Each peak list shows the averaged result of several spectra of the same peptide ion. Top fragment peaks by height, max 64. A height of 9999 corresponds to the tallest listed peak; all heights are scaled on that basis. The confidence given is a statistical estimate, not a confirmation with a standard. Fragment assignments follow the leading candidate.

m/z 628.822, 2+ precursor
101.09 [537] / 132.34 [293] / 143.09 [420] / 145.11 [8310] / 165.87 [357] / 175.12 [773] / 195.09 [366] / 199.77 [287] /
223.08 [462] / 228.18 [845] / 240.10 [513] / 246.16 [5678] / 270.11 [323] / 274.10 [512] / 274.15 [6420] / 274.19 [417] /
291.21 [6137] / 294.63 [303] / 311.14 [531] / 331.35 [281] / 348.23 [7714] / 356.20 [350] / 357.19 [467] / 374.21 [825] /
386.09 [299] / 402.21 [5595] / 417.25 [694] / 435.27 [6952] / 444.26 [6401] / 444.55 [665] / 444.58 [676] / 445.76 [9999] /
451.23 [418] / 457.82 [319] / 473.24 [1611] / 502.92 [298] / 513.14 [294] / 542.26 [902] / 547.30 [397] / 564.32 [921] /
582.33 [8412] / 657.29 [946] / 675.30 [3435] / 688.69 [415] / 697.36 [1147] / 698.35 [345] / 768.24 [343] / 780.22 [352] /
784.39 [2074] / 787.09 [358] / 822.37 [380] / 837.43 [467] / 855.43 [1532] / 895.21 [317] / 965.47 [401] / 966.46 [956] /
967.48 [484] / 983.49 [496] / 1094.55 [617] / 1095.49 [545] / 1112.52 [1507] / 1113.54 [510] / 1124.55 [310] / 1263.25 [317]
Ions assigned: 291.21 is y1 +K[+144.1021], 348.23 is y2 +G, 435.27 is y3 +S, 582.33 is y4 +F, 697.36 is y5 +D, 784.39 is y6 +S, 855.43 is y7 +A, 983.49 is y8 +Q, 274.15 is b1 +[+144.1021]-E, 402.21 is b2 +Q, 473.24 is b3 +A, 675.30 is b5 +SD, 822.37 is b6 +F, 274.19 is y1-NH3, 417.25 is y3-H2O, 564.32 is y4-H2O, 965.47 is y8-H2O, 542.26 is b4-H2O, 657.29 is b5-H2O, 246.16 is a1, 374.21 is a2, 274.10 is int(ASD), 145.11 is cleaved tag, 698.35 is y5 M+1
First choice: [+144.1021]-EQASDFSGK[+144.1021] (0.99)
Elemental formula: C48[13C]6H85N13[15N]2O19 | Explained intensity: 68% | Order not fixed by the main ion series: none

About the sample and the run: Sample source (organism): Arabidopsis thaliana. Spectra were acquired by HCD fragmentation.